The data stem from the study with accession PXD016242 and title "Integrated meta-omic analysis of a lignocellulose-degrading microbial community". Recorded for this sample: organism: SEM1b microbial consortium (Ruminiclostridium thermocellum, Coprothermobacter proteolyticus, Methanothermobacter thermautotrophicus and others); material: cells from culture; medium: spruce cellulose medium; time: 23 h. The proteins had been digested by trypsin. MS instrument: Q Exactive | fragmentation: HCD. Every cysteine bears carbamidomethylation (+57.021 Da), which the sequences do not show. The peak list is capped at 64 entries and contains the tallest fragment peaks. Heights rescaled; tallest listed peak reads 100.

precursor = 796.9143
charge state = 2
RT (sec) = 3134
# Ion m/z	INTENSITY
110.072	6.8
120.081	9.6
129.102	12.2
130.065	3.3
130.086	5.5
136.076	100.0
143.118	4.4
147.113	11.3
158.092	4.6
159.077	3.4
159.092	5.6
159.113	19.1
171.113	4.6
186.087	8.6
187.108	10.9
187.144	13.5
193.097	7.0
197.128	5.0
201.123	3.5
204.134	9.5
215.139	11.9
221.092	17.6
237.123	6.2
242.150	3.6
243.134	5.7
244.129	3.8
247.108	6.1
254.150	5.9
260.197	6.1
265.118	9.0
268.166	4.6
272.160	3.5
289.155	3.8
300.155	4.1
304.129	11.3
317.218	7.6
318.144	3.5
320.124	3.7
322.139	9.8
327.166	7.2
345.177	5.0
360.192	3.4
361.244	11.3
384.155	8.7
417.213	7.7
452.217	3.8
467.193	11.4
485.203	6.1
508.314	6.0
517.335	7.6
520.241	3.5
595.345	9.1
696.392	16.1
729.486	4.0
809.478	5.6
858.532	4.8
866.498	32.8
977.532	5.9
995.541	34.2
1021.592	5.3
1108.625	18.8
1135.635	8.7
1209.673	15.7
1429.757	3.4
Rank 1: YGYTLEGITSFTLK, 99%
Mods: none
Molecular formula: C75H113N15O23
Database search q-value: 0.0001
Observed mass: 1591.814 Da
Fragment ions:
* 136.076 = imm Y
* 995.541 = y9
* 866.498 = y8
* 1108.625 = y10
* 221.092 = b2
* 696.392 = y6
* 1209.673 = y11
* 187.144 = TL-CO internal
* 129.102 = y1-H2O
* 215.139 = TL internal
* 467.193 = b4-H2O
* 304.129 = GYT-H2O internal
* 147.113 = y1
* 361.244 = y3
* 322.139 = GYT internal
* 120.081 = imm F
* 595.345 = y5
* 265.118 = YT internal
* 384.155 = b3
* 193.097 = a2
* 237.123 = YT-CO internal
* 260.197 = y2
* 247.108 = YT-H2O internal
* 485.203 = b4
* 508.314 = y4
* 254.150 = GIT-H2O internal
* 977.532 = y9-H2O
* 243.134 = LE internal
* 809.478 = y7
* 130.086 = y1-NH3
* 197.128 = TL-H2O internal
* 171.113 = GI internal
* 143.118 = GI-CO internal
* 300.155 = LEG internal
* 272.160 = GIT internal
* 1429.757 = y13
Probably co-isolated: SVGTINYELVSIIGK, charge 2, m/z 796.95; its peaks: b2 187.108, y2 204.134, b3 244.129, y3 317.218, b4 345.177, y5 517.335, y7 729.486, y8 858.532, y9 1021.592, y10 1135.635